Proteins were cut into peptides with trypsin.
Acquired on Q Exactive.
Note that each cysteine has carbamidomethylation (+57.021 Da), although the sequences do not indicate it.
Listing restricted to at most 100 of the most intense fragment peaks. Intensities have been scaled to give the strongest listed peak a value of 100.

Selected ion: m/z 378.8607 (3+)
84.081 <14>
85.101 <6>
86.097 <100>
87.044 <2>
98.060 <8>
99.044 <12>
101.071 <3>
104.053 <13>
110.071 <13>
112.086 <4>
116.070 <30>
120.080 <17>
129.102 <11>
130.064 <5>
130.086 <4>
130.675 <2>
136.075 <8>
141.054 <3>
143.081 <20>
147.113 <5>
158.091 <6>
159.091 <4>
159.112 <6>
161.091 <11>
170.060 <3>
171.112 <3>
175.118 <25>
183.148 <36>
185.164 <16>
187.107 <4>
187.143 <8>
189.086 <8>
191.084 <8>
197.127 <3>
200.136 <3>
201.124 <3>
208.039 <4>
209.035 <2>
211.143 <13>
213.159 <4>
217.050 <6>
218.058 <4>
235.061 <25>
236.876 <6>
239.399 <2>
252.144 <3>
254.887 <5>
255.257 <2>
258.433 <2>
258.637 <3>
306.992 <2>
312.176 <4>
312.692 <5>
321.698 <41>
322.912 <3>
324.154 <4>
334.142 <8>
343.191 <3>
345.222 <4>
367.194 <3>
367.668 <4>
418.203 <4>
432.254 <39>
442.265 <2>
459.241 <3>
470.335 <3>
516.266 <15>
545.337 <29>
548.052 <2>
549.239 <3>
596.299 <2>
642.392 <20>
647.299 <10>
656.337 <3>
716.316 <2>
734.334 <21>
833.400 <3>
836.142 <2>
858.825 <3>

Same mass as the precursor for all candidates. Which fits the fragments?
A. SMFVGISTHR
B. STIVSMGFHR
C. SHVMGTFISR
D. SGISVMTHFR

Option B: STIVSMGFHR. The number of matched b and y ions is 2 for A, 11 for B, 2 for C and 2 for D.

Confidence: 0.99
Fragment matches: 86.097 imm(L/I), 104.053 imm(M), 110.071 imm(H), 112.086 imm(R-17), 120.080 imm(F), 158.091 y1-17, 161.091 a2, 175.118 y1, 189.086 b2, 258.637 y4(2+), 312.176 y2, 324.154 y5(2+), 367.668 y6(2+), 459.241 y3, 516.266 y4, 647.299 y5, 716.316 y6-18, 734.334 y6, 833.400 y7
Likely also present: IPLSLGR/2 at m/z 378.24, with 211.143 b2, 345.222 y3, 432.254 y4, 545.337 y5, 642.392 y6